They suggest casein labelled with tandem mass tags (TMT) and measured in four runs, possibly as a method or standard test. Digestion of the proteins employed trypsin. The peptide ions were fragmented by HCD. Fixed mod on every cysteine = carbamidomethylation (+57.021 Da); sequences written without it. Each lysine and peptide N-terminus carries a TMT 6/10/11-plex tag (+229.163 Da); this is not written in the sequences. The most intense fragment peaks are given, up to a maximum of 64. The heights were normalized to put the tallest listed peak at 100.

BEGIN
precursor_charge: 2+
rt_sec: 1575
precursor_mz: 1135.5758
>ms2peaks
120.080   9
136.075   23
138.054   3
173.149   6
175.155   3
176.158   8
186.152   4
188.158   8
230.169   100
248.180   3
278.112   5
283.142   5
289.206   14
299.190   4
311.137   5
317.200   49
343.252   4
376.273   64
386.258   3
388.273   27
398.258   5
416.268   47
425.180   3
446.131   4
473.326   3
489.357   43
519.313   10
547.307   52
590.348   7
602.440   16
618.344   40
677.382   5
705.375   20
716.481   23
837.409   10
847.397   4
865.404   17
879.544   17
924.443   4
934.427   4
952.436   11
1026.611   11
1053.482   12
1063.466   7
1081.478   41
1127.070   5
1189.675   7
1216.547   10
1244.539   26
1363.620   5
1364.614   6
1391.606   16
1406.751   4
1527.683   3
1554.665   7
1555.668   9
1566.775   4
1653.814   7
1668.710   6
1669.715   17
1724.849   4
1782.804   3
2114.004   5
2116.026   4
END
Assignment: SVMASCSEYFYNILK, probability 99%
PTMs: only the fixed ones
Molecular formula: C97[13C]8H162N20[15N]2O29S2
Calculated mass: 2269.1529 Da
Backbone bonds with an ion: 14 of 14
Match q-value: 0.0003
Measured neutral mass: 2269.137 Da
Peak identities: y1 376.273, y2 489.357, y3 602.440, y4 716.481, y5 879.544, y6 1026.611, y7 1189.675, b1 317.200, b2 416.268, b3 547.307, b4 618.344, b5 705.375, b6 865.404, b7 952.436, b8 1081.478, b9 1244.539, b10 1391.606, b11 1554.665, b12 1668.710, b2-H2O 398.258, b6-H2O 847.397, b7-H2O 934.427, b8-H2O 1063.466, a1 289.206, a2 388.273, a3 519.313, a4 590.348, a5 677.382, a6 837.409, a7 924.443, a8 1053.482, a9 1216.547, a10 1363.620, precursor-NH3 2+ 1127.070, internal YN 278.112, internal YF-CO 283.142, internal YF 311.137, internal FYN 425.180, immonium F 120.080, immonium Y 136.075, intact tag 230.169, a10 iso1 1364.614, b11 iso1 1555.668